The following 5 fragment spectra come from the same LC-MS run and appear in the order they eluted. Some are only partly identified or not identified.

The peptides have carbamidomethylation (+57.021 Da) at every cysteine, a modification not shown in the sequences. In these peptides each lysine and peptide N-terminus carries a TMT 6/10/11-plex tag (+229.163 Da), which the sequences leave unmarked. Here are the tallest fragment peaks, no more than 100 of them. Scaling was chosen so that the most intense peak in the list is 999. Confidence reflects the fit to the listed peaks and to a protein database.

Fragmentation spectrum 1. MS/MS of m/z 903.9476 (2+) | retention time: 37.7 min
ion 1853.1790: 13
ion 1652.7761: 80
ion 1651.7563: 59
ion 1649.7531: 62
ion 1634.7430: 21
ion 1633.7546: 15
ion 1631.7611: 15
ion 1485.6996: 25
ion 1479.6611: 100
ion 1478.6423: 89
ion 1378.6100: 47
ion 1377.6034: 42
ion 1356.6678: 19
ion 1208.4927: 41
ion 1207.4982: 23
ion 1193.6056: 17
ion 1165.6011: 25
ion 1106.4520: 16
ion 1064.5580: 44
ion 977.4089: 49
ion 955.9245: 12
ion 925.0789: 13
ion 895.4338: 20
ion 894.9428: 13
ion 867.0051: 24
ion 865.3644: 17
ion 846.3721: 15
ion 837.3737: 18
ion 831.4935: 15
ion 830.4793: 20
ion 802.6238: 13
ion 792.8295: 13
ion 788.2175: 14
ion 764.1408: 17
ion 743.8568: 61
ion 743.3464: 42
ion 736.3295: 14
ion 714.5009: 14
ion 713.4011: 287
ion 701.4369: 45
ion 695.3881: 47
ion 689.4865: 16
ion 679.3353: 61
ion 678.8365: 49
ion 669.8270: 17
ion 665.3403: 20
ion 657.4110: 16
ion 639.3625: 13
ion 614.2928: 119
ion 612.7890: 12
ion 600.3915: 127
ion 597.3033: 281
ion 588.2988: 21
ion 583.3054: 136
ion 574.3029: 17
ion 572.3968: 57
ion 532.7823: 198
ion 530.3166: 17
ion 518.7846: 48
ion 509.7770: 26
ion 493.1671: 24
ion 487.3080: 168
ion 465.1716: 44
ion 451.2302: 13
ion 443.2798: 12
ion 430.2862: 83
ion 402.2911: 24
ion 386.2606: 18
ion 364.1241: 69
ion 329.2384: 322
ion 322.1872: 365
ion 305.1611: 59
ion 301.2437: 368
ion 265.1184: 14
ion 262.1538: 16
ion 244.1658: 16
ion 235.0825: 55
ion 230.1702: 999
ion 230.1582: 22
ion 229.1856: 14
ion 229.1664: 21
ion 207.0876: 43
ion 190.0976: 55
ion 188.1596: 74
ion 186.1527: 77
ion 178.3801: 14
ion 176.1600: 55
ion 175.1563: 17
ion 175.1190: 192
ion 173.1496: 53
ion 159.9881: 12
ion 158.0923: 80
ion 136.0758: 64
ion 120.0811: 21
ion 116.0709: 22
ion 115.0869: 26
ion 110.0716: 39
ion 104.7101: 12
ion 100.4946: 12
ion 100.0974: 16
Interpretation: VTGLTED(-18.01)HEYEFR
Match confidence: fairly confident
Explained intensity: 70%; Backbone bonds with an ion: 11 of 12; From protein: Titin (Ttn, A2ASS6)
Fragment assignments: 175.1190 y1, 322.1872 y2, 451.2302 y3, 614.2928 y4, 977.4089 y7, 1106.4520 y8, 1207.4982 y9, 1377.6034 y11, 1478.6423 y12, 329.2384 b1, 430.2862 b2, 487.3080 b3, 600.3915 b4, 701.4369 b5, 830.4793 b6, 1064.5580 b8, 532.7823 b8^2, 1193.6056 b9, 597.3033 b9^2, 1356.6678 b10, 678.8365 b10^2, 1485.6996 b11, 158.0923 y1-17, 305.1611 y2-17, 588.2988 b9-18^2, 669.8270 b10-18^2, 301.2437 a1, 402.2911 a2, 572.3968 a4, 1165.6011 a9, 894.9428 p-18^2, 895.4338 p-17^2, 207.0876 internal D(-18.01)H-28, 235.0825 internal D(-18.01)H, 364.1241 internal ED(-18.01)H, 465.1716 internal TED(-18.01)H, 493.1671 internal ED(-18.01)HE, 110.0716 immonium H, 120.0811 immonium F, 136.0758 immonium Y, 230.1702 intact tag, 679.3353 b10^2 13C, 1378.6100 y11 13C

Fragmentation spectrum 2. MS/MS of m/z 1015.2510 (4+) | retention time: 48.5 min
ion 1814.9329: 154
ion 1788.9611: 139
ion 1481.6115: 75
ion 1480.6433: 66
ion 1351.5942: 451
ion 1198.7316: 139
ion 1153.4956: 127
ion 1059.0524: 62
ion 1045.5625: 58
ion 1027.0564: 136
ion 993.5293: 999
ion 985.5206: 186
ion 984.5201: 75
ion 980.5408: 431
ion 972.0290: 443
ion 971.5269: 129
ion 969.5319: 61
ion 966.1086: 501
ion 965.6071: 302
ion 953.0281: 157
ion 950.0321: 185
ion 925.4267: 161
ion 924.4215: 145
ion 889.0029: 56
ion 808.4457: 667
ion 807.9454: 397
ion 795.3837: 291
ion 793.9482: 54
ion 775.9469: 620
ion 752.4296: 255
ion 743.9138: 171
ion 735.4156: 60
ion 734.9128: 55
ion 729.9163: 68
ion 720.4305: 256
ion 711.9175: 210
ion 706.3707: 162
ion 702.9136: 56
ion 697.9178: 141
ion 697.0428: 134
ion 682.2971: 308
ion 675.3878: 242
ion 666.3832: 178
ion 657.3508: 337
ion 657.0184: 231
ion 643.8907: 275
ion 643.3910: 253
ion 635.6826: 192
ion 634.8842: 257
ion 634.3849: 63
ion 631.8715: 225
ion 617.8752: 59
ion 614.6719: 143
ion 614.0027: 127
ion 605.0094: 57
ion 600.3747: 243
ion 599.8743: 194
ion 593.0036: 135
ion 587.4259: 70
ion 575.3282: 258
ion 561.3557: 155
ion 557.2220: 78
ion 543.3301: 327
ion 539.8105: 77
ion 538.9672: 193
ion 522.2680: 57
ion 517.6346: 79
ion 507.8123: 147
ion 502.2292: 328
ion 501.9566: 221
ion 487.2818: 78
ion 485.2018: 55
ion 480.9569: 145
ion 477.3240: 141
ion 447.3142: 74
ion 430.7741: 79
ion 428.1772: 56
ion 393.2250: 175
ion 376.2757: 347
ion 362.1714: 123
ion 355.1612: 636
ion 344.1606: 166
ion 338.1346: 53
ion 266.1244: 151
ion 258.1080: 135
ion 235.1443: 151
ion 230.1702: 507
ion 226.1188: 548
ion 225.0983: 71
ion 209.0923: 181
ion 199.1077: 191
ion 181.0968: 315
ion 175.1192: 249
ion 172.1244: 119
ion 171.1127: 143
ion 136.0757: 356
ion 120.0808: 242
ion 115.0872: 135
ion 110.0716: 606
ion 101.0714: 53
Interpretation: KLCM(+15.99)AALSHQPQEFPTYVEPTNDEICEAFR as its M+2 isotope
Match confidence: leaning
Other contenders: KLCM(+15.99)AALSHQPQ(+0.98)EFPTYVEPTNDEICEAFR as its M+1 isotope, doubtful; KLCM(+15.99)AALSHQ(+0.98)PQEFPTYVEPTNDEICEAFR as its M+1 isotope, doubtful
From protein: Vitamin D-binding protein (Gc, P21614)
Fragment assignments (best match): 175.1192 y1, 393.2250 y3, 522.2680 y4, 682.2971 y5, 795.3837 y6, 924.4215 y7, 1153.4956 y9, 1351.5942 y11, 1480.6433 y12, 587.4259 b1, 430.7741 b3^2, 539.8105 b5^2, 575.3282 b6^2, 631.8715 b7^2, 675.3878 b8^2, 743.9138 b9^2, 807.9454 b10^2, 538.9672 b10^3, 614.0027 b12^3, 657.0184 b13^3, 1198.7316 b7-64, 666.3832 b8-18^2, 734.9128 b9-18^2, 344.1606 internal PTY-18, 355.1612 internal PQE, 362.1714 internal PTY, 428.1772 internal PTND, 502.2292 internal PQEF, 557.2220 internal PTNDE, 101.0714 immonium Q, 110.0716 immonium H, 120.0808 immonium F, 136.0757 immonium Y, 230.1702 intact tag, 657.3508 b13^3 13C, 735.4156 b9-18^2 13C, 808.4457 b10^2 13C, 925.4267 y7 13C

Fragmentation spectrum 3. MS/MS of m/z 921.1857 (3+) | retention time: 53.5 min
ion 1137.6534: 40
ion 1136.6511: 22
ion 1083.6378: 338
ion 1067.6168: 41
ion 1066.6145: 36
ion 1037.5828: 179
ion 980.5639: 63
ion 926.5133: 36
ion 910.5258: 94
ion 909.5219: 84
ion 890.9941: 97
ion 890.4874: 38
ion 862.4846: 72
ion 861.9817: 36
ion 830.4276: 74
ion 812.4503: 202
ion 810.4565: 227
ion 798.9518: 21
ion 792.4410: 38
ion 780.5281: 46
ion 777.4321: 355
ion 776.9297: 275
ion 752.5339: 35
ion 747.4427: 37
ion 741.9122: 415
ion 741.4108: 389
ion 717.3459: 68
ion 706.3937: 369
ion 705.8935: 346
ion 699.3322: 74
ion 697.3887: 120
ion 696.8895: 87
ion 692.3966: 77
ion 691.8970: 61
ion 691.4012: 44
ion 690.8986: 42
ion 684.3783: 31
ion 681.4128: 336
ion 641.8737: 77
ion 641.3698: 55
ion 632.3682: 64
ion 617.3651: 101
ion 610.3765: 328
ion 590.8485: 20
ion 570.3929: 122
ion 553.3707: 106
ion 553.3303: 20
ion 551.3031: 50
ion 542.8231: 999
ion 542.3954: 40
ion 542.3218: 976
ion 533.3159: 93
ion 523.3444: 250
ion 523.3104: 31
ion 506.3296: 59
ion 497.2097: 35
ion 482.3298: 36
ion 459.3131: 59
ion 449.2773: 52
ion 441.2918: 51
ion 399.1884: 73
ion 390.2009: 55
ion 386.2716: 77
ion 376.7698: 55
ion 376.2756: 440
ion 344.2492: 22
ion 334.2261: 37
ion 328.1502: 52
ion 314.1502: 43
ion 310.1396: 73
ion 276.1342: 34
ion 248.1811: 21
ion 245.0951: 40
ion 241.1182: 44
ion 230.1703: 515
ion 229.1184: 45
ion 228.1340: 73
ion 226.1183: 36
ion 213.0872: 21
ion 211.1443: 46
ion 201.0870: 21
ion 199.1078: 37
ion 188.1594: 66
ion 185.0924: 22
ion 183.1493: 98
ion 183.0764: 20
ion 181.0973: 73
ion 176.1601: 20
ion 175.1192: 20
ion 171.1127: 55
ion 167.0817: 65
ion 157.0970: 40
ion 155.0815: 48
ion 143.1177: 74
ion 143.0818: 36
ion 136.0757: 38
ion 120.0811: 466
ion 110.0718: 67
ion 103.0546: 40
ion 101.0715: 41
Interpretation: RLAPITSDPTEAAAVGAVEASFK as its M+2 isotope
Match confidence: confident
Explained intensity: 85%; Backbone bonds with an ion: 20 of 22; From protein: Pyruvate kinase PKM (Pkm, P52480)
Fragment assignments: 376.2756 y1, 523.3444 y2, 610.3765 y3, 681.4128 y4, 810.4565 y5, 909.5219 y6, 980.5639 y7, 1037.5828 y8, 1136.6511 y9, 386.2716 b1, 570.3929 b3, 334.2261 b4^2, 780.5281 b5, 441.2918 b6^2, 1083.6378 b8, 542.3218 b8^2, 590.8485 b9^2, 641.3698 b10^2, 705.8935 b11^2, 741.4108 b12^2, 776.9297 b13^2, 812.4503 b14^2, 861.9817 b15^2, 890.4874 b16^2, 792.4410 y5-18, 482.3298 b2-17, 553.3707 b3-17, 1066.6145 b8-17, 533.3159 b8-18^2, 632.3682 b10-18^2, 696.8895 b11-18^2, 542.3954 a3, 752.5339 a5, 143.0818 internal AA, 143.1177 internal AV-28, 157.0970 internal VG, 171.1127 internal AV, 181.0973 internal PT-18, 183.0764 internal EA-18, 183.1493 internal PI-28, 185.0924 internal DP-28, 199.1078 internal PT, 201.0870 internal EA, 211.1443 internal PI, 213.0872 internal DP, 228.1340 internal AVG, 229.1184 internal VE, 310.1396 internal PTE-18, 328.1502 internal PTE, 399.1884 internal PTEA, 120.0811 immonium F, 230.1703 intact tag, 542.8231 b8^2 13C, 641.8737 b10^2 13C, 697.3887 b11-18^2 13C, 706.3937 b11^2 13C, 741.9122 b12^2 13C, 777.4321 b13^2 13C, 862.4846 b15^2 13C, 890.9941 b16^2 13C, 910.5258 y6 13C, 1067.6168 b8-17 13C, 1137.6534 y9 13C

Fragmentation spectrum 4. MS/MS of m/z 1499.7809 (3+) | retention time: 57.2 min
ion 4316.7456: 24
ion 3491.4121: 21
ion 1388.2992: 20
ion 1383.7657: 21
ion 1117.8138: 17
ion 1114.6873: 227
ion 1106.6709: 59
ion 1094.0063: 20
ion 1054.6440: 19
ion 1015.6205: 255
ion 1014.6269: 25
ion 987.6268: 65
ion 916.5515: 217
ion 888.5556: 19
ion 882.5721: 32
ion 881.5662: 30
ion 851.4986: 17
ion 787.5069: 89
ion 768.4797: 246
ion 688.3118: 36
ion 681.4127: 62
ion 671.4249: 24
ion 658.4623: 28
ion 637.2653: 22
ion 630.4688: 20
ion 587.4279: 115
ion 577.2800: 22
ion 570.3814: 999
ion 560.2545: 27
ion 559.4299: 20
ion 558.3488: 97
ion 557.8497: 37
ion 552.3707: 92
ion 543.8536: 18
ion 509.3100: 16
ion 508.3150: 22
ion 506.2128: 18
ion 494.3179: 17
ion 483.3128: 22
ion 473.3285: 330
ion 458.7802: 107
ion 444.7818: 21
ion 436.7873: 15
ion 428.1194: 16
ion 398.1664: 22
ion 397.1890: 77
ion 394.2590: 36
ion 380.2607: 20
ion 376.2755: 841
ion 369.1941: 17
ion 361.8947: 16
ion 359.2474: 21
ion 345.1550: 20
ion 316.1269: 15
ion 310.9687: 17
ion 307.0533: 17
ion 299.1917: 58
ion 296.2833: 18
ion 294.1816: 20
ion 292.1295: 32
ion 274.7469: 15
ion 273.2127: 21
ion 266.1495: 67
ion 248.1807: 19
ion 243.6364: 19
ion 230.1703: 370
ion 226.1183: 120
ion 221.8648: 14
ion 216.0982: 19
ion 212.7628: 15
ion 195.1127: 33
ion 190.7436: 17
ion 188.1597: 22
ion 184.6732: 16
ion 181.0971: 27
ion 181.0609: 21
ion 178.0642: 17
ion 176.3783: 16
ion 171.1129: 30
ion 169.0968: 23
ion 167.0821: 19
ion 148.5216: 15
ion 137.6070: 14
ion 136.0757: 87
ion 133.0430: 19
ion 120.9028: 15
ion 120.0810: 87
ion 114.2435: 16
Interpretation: KAEEVVPPAMYQFSQYVCQQTGLEM(+15.99)PQLPTPPK as its M+2 isotope
Match confidence: doubtful
Other contenders: KAEEVVPPAM(+15.99)YQFSQYVCQQTGLEMPQLPTPPK as its M+2 isotope, doubtful; KAEEVVPPAM(+15.99)YQFSQYVCQ(+0.98)QTGLEMPQLPTPPK as its M+1 isotope, doubtful; KAEEVVPPAM(+15.99)YQFSQYVCQQ(+0.98)TGLEMPQLPTPPK as its M+1 isotope, doubtful
Fragment assignments (best match): 376.2755 y1, 473.3285 y2, 570.3814 y3, 671.4249 y4, 768.4797 y5, 881.5662 y6, 1106.6709 y8, 587.4279 b1, 658.4623 b2, 787.5069 b3, 394.2590 b3^2, 916.5515 b4, 458.7802 b4^2, 1015.6205 b5, 508.3150 b5^2, 1114.6873 b6, 557.8497 b6^2, 359.2474 y1-17, 552.3707 y3-18, 681.4127 b9-18^2, 559.4299 a1, 630.4688 a2, 888.5556 a4, 987.6268 a5, 169.0968 internal PA, 171.1129 internal GL, 195.1127 internal PP, 216.0982 internal SQ, 226.1183 internal PQ, 266.1495 internal PPA, 292.1295 internal YQ, 294.1816 internal VPP, 397.1890 internal PPAM, 560.2545 internal PPAMY, 688.3118 internal PPAMYQ, 120.0810 immonium F, 133.0430 immonium C(cam), 136.0757 immonium Y, 230.1703 intact tag, 558.3488 b6^2 13C, 882.5721 y6 13C

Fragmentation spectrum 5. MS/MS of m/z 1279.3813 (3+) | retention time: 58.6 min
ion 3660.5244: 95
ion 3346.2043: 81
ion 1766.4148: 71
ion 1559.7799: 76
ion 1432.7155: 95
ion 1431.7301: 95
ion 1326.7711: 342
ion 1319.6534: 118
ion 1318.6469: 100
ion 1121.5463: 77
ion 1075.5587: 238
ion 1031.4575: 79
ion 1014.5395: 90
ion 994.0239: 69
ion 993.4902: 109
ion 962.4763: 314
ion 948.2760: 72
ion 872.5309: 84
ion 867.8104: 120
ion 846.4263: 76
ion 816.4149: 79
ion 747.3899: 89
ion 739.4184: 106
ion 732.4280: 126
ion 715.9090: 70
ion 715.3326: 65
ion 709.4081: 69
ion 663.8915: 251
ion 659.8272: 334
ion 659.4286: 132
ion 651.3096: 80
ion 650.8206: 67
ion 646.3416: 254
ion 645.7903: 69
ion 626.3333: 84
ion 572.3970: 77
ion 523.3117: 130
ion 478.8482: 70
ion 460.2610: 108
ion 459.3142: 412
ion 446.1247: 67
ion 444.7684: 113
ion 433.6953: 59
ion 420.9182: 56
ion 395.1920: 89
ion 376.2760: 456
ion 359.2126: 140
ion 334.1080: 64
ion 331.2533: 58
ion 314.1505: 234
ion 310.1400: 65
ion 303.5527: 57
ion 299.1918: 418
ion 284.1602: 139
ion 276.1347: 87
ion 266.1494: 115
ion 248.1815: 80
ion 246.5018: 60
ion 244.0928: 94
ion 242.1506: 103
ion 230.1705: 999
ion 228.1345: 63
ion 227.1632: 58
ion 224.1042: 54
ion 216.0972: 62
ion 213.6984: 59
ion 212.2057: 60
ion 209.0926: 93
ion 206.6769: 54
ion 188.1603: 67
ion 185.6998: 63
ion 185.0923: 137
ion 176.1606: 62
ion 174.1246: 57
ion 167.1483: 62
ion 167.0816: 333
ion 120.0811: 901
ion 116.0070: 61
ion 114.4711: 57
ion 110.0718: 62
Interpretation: ETWTTNINEIQPSVLQVVNLPIVERPVCK as its M+1 isotope
Match confidence: fairly confident
Explained intensity: 37%; Backbone bonds with an ion: 13 of 28; From protein: Prothrombin (F2, P19221)
Fragment assignments: 376.2760 y1, 732.4280 y4, 444.7684 y5^2, 1326.7711 y9, 663.8915 y9^2, 359.2126 b1, 460.2610 b2, 646.3416 b3, 747.3899 b4, 962.4763 b6, 1075.5587 b7, 1318.6469 b9, 1431.7301 b10, 1559.7799 b11, 266.1494 internal PSV-18, 284.1602 internal PSV, 230.1705 intact tag, 1319.6534 b9 13C

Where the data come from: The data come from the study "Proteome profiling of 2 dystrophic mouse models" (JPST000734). The sample was obtained from Mus musculus. Recorded for this sample: strain: C57BL/6 background; material: tibialis anterior muscle; health: mixed: healthy and Duchenne muscular dystrophy models; multiplexed genotypes: wild type, mdx, mdx52 (3 mice each); fraction: IEF fraction 64. Enzyme used for proteolysis: trypsin. MS2 spectra: HCD, acquired on Q Exactive.